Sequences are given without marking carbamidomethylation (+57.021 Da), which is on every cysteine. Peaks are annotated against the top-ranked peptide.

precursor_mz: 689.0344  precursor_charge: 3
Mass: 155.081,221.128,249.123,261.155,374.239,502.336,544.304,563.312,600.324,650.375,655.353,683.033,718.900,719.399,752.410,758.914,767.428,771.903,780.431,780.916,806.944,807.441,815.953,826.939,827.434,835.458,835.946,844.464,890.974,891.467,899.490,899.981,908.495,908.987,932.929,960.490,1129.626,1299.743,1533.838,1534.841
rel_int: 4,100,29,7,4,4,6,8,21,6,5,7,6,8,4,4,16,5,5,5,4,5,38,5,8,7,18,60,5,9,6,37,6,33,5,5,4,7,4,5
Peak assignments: [(155.08, "internal GP"), (221.13, "a2"), (249.12, "b2"), (261.16, "y2"), (374.24, "y3"), (502.34, "y4"), (563.31, "y15³⁺"), (650.38, "y11²⁺"), (683.03, "prec-H2O³⁺"), (718.90, "y12²⁺"), (719.40, "y12²⁺+i"), (758.91, "y13-NH3²⁺"), (767.43, "y13²⁺"), (806.94, "y14-H2O²⁺"), (807.44, "y14-NH3²⁺"), (815.95, "y14²⁺"), (835.46, "y15-H2O²⁺"), (835.95, "y15-NH3²⁺"), (844.46, "y15²⁺"), (899.98, "y16-H2O²⁺"), (908.99, "y16²⁺"), (1129.63, "y9"), (1299.74, "y11"), (1533.84, "y13"), (1534.84, "y13+i")]
Match: TFQ[Deamidated]GPPHGIQVERDKLNK
Certainty: 0.75
Next best: TFQGPPHGIQVERDKLNK via the M+1 peak [0.25]
Measured neutral mass: 2064.081 Da

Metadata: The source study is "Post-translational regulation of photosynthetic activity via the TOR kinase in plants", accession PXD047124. The material is from Nicotiana benthamiana. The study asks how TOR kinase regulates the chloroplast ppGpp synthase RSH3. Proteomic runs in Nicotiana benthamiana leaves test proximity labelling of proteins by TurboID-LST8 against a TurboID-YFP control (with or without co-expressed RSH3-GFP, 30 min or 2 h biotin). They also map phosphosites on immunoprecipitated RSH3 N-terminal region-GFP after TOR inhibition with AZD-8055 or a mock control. Conditions of this sample: material: leaf; treatment: vehicle (DMSO). Proteolysis was carried out with trypsin. Spectra from Q Exactive, fragmentation method HCD.